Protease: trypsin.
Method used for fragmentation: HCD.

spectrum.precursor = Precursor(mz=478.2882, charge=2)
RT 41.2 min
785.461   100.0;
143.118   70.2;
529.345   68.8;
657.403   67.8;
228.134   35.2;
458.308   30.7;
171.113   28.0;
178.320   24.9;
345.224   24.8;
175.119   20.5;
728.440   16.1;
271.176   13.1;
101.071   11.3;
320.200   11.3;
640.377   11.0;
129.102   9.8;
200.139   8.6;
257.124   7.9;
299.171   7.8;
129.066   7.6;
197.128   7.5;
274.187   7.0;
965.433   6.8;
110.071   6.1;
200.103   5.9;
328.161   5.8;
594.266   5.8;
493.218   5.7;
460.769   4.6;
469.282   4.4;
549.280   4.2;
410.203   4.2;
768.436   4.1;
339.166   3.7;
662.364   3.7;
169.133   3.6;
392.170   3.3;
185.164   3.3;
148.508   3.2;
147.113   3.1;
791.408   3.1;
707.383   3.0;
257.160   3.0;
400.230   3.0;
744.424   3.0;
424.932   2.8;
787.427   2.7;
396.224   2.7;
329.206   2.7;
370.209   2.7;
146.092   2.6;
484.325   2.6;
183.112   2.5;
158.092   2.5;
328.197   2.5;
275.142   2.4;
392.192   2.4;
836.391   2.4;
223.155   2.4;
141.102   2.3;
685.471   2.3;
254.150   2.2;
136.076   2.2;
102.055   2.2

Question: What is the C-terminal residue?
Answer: Arginine (R).

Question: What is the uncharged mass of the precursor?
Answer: 954.562 Da, found by subtracting 1.00728 from the m/z and multiplying the difference by 2.

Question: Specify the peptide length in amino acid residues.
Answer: Peptide length = 10 residues.

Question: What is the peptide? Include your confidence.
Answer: GLGAQAIAVR, probability 99%

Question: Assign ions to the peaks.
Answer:
101.071,immonium Q
129.066,internal-GA
143.118,a2
158.092,y1-17
171.113,b2
175.119,y1
200.103,internal-AQ
200.139,a3
228.134,b3
257.124,internal-GAQ
257.160,y2-17
271.176,a4
274.187,y2
299.171,b4
328.161,internal-GAQA
328.197,y3-17
329.206,y6^2+
345.224,y3
370.209,internal-LGAQ
410.203,b5-17
458.308,y4
469.282,parent-18^2+
529.345,y5
640.377,y6-17
657.403,y6
728.440,y7
768.436,y8-17
785.461,y8

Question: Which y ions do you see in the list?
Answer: y1, y2, y3, y4, y5, y6, y7 and y8.

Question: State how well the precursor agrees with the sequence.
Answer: Compared with the calculated m/z (478.2878), the error amounts to +0.8 ppm.

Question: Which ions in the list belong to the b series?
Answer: b2, b3 and b4.